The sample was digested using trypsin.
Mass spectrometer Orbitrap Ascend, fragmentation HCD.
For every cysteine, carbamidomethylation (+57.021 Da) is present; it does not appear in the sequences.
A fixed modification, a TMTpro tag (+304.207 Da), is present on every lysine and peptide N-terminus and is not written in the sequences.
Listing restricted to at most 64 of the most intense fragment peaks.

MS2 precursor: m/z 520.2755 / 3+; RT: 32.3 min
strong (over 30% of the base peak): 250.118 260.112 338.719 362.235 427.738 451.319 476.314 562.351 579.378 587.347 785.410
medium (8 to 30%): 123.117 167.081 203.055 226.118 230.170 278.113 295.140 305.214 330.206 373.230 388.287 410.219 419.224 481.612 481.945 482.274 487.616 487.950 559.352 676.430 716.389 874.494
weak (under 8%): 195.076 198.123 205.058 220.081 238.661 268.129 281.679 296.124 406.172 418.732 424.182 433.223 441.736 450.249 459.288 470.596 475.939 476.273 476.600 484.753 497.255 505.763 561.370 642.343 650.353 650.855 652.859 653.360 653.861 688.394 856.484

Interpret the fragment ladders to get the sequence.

The precursor at m/z 520.2755, charge 3+, has a neutral mass of 1557.805 Da.

The y series goes from the C-terminus, and its starting value is water plus a proton (19.018):
y1 451.319: +432.301 = K(+304.21)
y2 579.378: +128.059 = Q
y3 676.430: +97.052 = P
Mass difference, last y ion to MH+: 882.38 = unidentified residues

From the N-terminus, the b series, with one proton (1.007) as its origin:
b1 362.235: +361.228 = G with the terminal +304.21
b2 459.288: +97.053 = P
b3 587.347: +128.059 = Q
b4 716.389: +129.042 = E

Joining the ladders at b 716.389 and y 676.430: 167.00 = S(+79.97)

This spectrum was matched to GPQES(+79.97)PQK, which has a computed mass of 1557.805 Da.

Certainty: 0.99
Labelled peaks: y1 +K (451.319), y2 +Q (579.378), y3 +P (676.430), y3(2+) (338.719), b1 +G (362.235), b2 +P (459.288), b3 +Q (587.347), b4 +E (716.389), y2-H2O (561.370), y2-NH3 (562.351), y2-NH3(2+) (281.679), y3-NH3(2+) (330.206), y4-H3PO4(2+) (373.230), y5-H3PO4 (874.494), b5-H3PO4 (785.410), a3 (559.352), a4 (688.394), p-H3PO4(3+) (487.616), int(PQ-CO) (198.123), int(PQ) (226.118), cleaved tag (305.214), p-H3PO4(3+) iso1 (487.950)